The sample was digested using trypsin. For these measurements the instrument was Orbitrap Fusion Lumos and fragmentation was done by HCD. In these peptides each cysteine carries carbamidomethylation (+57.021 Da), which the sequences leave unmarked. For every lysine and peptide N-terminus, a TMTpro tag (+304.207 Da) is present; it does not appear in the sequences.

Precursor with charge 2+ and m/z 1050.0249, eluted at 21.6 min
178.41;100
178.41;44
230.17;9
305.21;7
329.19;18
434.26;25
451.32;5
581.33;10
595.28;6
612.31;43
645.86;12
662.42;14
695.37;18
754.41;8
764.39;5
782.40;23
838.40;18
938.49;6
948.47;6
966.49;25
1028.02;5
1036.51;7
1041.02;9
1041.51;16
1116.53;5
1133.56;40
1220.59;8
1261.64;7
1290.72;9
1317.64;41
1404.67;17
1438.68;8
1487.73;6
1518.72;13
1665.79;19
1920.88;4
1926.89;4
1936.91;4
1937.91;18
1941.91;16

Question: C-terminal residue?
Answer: R (arginine).

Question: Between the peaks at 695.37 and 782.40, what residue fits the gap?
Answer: Gap of 87.03 observed, consistent with residue mass 87.03 for serine (S).

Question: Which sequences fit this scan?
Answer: EFNSPSPPTPEPGEGPR (99%)

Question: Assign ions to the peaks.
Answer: 329.19 is y3; 612.31 is y6; 838.40 is y8; 1036.51 is y10; 1133.56 is y11; 1220.59 is y12; 1317.64 is y13; 1404.67 is y14; 1518.72 is y15; 1665.79 is y16; 434.26 is b1; 581.33 is b2; 695.37 is b3; 782.40 is b4; 966.49 is b6; 1261.64 is b9; 1487.73 is b11; 595.28 is y6-NH3; 1116.53 is y11-NH3; 764.39 is b4-H2O; 948.47 is b6-H2O; 754.41 is a4; 938.49 is a6; 1041.02 is precursor-H2O^2; 1041.51 is precursor-NH3^2; 305.21 is intact tag

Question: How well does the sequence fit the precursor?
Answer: Theory gives m/z 1050.0219; the error is then +2.9 ppm.